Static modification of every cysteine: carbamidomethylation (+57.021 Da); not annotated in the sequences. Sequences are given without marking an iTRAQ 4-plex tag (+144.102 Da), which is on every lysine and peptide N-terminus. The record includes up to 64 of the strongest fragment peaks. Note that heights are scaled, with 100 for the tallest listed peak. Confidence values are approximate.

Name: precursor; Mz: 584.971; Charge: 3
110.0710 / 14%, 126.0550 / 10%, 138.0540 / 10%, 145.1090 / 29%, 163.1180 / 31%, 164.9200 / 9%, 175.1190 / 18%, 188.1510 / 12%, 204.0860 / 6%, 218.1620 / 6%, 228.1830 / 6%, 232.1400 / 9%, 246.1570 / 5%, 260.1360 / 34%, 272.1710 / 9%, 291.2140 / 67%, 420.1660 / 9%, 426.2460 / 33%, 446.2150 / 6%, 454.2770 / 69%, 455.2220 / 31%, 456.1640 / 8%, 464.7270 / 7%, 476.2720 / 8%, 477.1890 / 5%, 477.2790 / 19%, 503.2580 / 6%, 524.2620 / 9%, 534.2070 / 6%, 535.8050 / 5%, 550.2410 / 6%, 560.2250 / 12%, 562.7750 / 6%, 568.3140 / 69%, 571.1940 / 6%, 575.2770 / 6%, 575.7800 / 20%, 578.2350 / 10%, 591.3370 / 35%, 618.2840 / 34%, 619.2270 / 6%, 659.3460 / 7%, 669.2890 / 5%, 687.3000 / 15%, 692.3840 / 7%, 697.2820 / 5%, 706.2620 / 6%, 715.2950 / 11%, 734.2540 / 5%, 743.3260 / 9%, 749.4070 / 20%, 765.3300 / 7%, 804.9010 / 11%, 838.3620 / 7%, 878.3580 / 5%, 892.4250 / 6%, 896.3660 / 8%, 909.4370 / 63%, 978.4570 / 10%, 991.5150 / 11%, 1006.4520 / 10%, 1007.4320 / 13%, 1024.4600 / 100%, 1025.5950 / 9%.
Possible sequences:
- TQEDPSSKDGEK (99%)
PTMs: only the fixed ones; Molecular formula: C64[13C]9H121N18[15N]3O28; Calculated mass: 1751.8903 Da; Matched intensity: 24%; Backbone bonds with an ion: 6 of 11; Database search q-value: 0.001; From protein: GDP-fucose transporter 1 (Slc35c1, Q8BLX4); Species: Mus musculus
Fragment assignments:
110.0710 / 14% <?>, 126.0550 / 10% <?>, 138.0540 / 10% <?>, 145.1090 / 29% <whole tag>, 163.1180 / 31% <?>, 164.9200 / 9% <?>, 175.1190 / 18% <?>, 188.1510 / 12% <?>, 204.0860 / 6% <?>, 218.1620 / 6% <a1>, 228.1830 / 6% <?>, 232.1400 / 9% <?>, 246.1570 / 5% <b1>, 260.1360 / 34% <?>, 272.1710 / 9% <?>, 291.2140 / 67% <y1>, 420.1660 / 9% <?>, 426.2460 / 33% <?>, 446.2150 / 6% <?>, 454.2770 / 69% <?>, 455.2220 / 31% <?>, 456.1640 / 8% <?>, 464.7270 / 7% <?>, 476.2720 / 8% <y6 2+>, 477.1890 / 5% <?>, 477.2790 / 19% <y3>, 503.2580 / 6% <b3>, 524.2620 / 9% <?>, 534.2070 / 6% <?>, 535.8050 / 5% <?>, 550.2410 / 6% <?>, 560.2250 / 12% <?>, 562.7750 / 6% <?>, 568.3140 / 69% <y8 2+>, 571.1940 / 6% <?>, 575.2770 / 6% <y4-NH3>, 575.7800 / 20% <?>, 578.2350 / 10% <?>, 591.3370 / 35% <?>, 618.2840 / 34% <b4>, 619.2270 / 6% <?>, 659.3460 / 7% <int PSSKD>, 669.2890 / 5% <?>, 687.3000 / 15% <?>, 692.3840 / 7% <?>, 697.2820 / 5% <?>, 706.2620 / 6% <?>, 715.2950 / 11% <?>, 734.2540 / 5% <?>, 743.3260 / 9% <?>, 749.4070 / 20% <?>, 765.3300 / 7% <?>, 804.9010 / 11% <?>, 838.3620 / 7% <?>, 878.3580 / 5% <?>, 892.4250 / 6% <?>, 896.3660 / 8% <?>, 909.4370 / 63% <?>, 978.4570 / 10% <?>, 991.5150 / 11% <?>, 1006.4520 / 10% <?>, 1007.4320 / 13% <?>, 1024.4600 / 100% <?>, 1025.5950 / 9% <?>.

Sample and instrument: This one is from Mus musculus. Conditions of this sample: material: sperm; itraq mix: Cmtm4 knockout and wild type. The protease used was trypsin. Source instrument: Q Exactive.